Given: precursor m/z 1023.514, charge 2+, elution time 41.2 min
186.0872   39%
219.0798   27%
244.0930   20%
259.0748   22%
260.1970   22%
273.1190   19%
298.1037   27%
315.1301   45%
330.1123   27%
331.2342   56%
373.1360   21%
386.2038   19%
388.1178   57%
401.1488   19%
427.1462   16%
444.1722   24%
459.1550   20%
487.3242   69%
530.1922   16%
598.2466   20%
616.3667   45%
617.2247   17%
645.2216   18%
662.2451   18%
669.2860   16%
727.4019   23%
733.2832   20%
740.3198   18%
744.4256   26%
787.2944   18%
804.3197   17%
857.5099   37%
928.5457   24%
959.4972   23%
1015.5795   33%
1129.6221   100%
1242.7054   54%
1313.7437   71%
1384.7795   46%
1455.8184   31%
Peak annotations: y2 +LK (260.1970) | y3 +A (331.2342) | y5 +GV (487.3242) | y6 +E (616.3667) | y7 +Q (744.4256) | y8 +L (857.5099) | y9 +A (928.5457) | y10 +S (1015.5795) | y11 +N (1129.6221) | y12 +I (1242.7054) | y13 +A (1313.7437) | y14 +A (1384.7795) | y15 +A (1455.8184) | b2 +AN (186.0872) | b3 +E (315.1301) | b4 +E (444.1722) | b6 +M[Oxidation]A (662.2451) | b7 +A (733.2832) | b8 +A (804.3197) | y7-NH3 (727.4019) | b3-NH3 (298.1037) | b4-NH3 (427.1462) | b6-CH4SO (598.2466) | b6-NH3 (645.2216) | b7-CH4SO (669.2860) | b8-CH4SO (740.3198) | b8-NH3 (787.2944) | internal-M[Oxidation]A (219.0798) | internal-NE (244.0930) | internal-NSA (273.1190) | internal-NEE (373.1360) | internal-AINS (386.2038)
Match: ANEEM[Oxidation]AAAINSALQEGVALK
Probability correct: 99%
Chemical formula: C85H144N24O32S | Calculated monoisotopic mass: 2045.0099 Da | Matched intensity: 84% | Bonds covered: 16 of 19 | Observed mass: 2045.013 Da

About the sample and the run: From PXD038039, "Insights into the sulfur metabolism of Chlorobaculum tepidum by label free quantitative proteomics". Derived from Chlorobaculum tepidum TLS. Experimental condition: material: extracellular sulfur globules; time: 40 hours post incubation. Digestion of the proteins employed trypsin. The data were collected using HCD fragmentation.